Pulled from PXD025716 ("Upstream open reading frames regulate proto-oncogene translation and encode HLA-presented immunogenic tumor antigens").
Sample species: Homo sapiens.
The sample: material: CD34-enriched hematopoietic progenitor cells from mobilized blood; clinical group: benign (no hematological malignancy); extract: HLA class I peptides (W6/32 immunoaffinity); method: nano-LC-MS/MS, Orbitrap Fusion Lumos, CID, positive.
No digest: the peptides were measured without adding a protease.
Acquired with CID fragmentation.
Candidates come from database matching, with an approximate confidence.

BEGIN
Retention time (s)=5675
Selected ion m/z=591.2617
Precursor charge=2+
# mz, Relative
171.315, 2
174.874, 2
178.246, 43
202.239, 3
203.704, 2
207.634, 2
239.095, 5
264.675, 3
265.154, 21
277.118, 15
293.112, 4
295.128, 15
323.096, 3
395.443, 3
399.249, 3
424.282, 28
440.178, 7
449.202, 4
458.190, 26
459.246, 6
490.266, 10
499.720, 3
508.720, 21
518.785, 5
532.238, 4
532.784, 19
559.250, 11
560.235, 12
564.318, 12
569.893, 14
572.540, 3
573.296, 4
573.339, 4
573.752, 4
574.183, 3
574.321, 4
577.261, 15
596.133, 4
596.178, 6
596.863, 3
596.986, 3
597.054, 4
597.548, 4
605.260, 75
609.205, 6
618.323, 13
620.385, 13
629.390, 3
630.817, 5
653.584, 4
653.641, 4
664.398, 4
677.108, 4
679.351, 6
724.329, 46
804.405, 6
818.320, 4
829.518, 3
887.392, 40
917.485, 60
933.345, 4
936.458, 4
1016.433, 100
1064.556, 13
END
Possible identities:
* QYDGIFYEF: almost certain
Mods: none | Elemental formula: C58H72N10O17 | Theoretical neutral mass: 1180.5077 Da | Precursor mass error: +1.0 ppm | Explained intensity: 47% | Bonds covered: 4 of 8 | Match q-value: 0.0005 | Protein's organism: Homo sapiens | Neutral mass: 1180.509 Da | Stretches of unproven order: Q1-I5
Ion assignments: 277.12 = y2-H2O, 293.11 = YE internal, 295.13 = y2, 440.18 = y3-H2O, 449.20 = YDGI internal, 458.19 = y3, 559.25 = b5-H2O, 560.24 = b5-NH3, 577.26 = b5, 605.26 = y4, 724.33 = b6, 887.39 = b7, 1016.43 = b8